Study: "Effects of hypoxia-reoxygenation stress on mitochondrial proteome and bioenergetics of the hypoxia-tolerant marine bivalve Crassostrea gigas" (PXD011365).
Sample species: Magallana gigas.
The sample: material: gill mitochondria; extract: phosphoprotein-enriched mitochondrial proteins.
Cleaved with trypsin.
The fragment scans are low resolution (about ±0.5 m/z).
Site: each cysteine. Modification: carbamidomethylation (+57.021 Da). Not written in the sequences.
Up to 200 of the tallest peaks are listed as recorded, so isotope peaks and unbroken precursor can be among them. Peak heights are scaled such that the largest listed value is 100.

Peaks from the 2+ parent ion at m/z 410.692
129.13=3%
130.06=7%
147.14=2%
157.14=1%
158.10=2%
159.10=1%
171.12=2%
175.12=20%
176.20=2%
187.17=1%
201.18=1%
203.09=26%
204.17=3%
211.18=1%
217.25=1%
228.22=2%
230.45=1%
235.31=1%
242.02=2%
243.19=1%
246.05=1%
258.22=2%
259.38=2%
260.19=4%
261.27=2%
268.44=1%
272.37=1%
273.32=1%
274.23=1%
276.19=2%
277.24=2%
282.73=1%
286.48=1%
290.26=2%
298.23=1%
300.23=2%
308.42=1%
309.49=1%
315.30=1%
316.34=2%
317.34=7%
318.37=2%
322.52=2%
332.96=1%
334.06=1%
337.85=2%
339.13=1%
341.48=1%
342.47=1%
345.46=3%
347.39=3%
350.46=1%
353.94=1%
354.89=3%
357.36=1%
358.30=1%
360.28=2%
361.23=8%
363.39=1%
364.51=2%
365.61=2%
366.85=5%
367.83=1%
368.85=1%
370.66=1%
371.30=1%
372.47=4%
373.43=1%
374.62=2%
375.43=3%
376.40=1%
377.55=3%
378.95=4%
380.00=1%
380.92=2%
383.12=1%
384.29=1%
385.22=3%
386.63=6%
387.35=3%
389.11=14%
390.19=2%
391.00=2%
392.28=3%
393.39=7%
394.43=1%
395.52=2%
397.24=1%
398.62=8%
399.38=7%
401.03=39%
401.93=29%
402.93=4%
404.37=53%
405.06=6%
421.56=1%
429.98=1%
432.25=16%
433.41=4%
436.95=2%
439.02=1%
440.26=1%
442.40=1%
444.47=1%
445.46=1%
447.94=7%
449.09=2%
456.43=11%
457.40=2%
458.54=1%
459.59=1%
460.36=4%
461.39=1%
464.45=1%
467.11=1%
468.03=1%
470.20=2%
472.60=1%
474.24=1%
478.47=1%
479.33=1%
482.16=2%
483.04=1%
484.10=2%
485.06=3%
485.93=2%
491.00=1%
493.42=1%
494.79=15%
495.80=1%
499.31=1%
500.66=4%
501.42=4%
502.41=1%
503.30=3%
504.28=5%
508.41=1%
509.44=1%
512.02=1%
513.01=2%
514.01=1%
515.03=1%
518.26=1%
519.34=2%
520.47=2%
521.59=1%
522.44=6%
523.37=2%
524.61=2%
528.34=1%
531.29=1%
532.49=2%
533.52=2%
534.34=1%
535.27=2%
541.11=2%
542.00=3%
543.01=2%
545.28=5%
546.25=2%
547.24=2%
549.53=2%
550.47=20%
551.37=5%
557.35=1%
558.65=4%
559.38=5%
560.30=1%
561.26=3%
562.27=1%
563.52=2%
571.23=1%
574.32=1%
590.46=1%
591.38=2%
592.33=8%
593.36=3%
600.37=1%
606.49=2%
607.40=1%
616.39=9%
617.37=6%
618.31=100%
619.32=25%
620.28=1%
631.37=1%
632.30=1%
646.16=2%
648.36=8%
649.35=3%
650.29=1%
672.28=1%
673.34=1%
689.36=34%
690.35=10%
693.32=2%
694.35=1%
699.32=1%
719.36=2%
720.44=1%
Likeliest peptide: MAGEAWR
Probability correct: 99%
Alternatives: none in contention
Modified residues: none; Elemental formula: C35H53N11O10S; Theoretical neutral mass: 819.3698 Da; Matched intensity: 33%; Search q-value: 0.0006; Precursor neutral mass: 819.369 Da; Order not shown by the fragments: W6-R7
Fragment annotation: y2 at 361.23, y3 at 432.25, y4 at 561.26, y5 at 618.31, y6 at 689.36, b2 at 203.09, b3 at 260.19, b4 at 389.11, y1-NH3 at 158.10, y1 or a2 at 175.12, b4 isotope at 390.19, y3 isotope at 433.41, y4 isotope at 562.27, y5 isotope at 619.32, y6 isotope at 690.35